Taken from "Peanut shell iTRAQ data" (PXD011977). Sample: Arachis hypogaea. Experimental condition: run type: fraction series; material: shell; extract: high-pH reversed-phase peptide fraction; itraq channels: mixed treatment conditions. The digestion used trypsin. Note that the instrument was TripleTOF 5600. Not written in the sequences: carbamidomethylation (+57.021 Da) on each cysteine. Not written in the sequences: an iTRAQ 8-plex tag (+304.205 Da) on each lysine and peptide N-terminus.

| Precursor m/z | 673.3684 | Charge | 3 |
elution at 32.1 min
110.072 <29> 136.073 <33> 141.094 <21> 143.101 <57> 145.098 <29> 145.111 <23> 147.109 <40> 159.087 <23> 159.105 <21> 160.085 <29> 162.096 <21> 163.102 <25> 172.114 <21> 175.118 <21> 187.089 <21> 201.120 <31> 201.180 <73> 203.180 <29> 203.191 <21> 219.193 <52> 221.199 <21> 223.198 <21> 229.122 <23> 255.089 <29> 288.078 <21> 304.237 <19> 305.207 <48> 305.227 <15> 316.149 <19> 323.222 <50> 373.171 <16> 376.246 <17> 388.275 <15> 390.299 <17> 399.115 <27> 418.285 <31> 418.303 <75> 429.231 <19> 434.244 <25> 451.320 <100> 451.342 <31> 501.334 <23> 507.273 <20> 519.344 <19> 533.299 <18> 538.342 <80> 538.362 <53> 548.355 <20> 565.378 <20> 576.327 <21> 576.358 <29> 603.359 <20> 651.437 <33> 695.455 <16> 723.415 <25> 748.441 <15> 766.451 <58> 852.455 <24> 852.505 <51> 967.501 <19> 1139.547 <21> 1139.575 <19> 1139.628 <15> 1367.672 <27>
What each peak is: {"451.320": "y1 +K", "538.342": "y2 +S", "651.437": "y3 +L", "766.451": "y4 +D", "418.303": "b1 +L", "519.344": "b2 +T", "576.358": "b3 +G", "967.501": "b6 +FEN[+0.9840]", "1139.547": "b8 +GD", "1367.672": "b10 +ID", "748.441": "y4-H2O", "501.334": "b2-H2O", "390.299": "a1", "316.149": "internal DLS", "429.231": "internal IDLS"}
Ranking:
1. LTGFEN[+0.9840]GDIDLSK (98%)
PTMs: deamidation on N6
Calculated mass: 2017.0829 Da
Precursor error: +0.2 ppm
Matched intensity: 29%
Backbone bonds with an ion: 9 of 12
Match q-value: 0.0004
Protein: Beta-galactosidase (Ahy_B03g068786, A0A445AAT1)
Residues: 706-718
Taxon: Arachis hypogaea
Observed mass: 2017.083 Da
Order not shown by the fragments: F4-N6, G7-D8